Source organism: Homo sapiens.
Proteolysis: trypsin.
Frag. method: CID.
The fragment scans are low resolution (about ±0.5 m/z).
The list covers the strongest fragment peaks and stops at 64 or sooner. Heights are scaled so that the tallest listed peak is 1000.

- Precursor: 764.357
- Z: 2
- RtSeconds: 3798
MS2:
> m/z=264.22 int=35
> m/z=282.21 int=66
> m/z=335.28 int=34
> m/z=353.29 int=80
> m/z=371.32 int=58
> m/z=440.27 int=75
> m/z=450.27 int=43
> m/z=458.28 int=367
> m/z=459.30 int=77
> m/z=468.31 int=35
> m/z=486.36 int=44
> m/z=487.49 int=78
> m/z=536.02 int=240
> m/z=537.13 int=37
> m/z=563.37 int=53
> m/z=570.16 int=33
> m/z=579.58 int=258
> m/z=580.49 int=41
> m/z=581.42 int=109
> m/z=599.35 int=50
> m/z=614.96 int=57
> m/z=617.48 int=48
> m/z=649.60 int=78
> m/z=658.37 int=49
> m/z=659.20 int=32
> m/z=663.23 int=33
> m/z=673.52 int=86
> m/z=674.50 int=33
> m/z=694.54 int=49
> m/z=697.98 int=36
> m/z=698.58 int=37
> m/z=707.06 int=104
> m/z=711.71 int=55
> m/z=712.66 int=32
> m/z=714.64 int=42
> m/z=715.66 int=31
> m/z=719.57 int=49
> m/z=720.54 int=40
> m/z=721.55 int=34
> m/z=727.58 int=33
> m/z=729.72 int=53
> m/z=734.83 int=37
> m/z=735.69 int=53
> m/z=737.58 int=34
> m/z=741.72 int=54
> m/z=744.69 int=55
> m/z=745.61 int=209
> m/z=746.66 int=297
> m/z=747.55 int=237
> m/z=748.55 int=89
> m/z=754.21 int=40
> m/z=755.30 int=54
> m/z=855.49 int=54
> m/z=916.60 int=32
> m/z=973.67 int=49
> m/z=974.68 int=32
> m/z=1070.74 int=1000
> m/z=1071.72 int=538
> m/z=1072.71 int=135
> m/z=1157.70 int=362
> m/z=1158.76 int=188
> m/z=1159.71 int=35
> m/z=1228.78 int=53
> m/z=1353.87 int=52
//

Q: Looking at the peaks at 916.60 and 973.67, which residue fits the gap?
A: The gap is 57.07, which matches glycine (G), residue mass 57.02.

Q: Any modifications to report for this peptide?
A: Yes, specifically carbamidomethylation on D8.

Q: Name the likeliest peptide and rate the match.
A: DPSASPGD(+57.02)AGEQAIR
Confidence: 85%

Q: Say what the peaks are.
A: b_3-18 (282.21) | b_4-18 (353.29) | b_4 (371.32) | b_5-18 (440.27) | b_5 (458.28) | b_5 13C (459.30) | y_4 (487.49) | y_10^2 (536.02) | y_11^2 (579.58) | y_12^2 (614.96) | y_6 (673.52) | y_6 13C (674.50) | y_14^2 (707.06) | y_7-17 (727.58) | y_7 (744.69) | b_9 (855.49) | y_8 (916.60) | y_9 (973.67) | y_9 13C (974.68) | y_10 (1070.74) | y_10 13C (1071.72) | y_11 (1157.70) | y_11 13C (1158.76) | y_12 (1228.78) | b_14 (1353.87)

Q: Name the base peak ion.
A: m/z 1070.74 is assigned as y_10, that is, the last 10 residues (PGDAGEQAIR), charge 1+.

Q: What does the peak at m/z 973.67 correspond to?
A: The peak at m/z 973.67 belongs to y_9, i.e. the last 9 residues (GDAGEQAIR), charge 1+.

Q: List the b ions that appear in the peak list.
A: b4, b5, b9 and b14.

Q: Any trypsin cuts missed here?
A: No, none.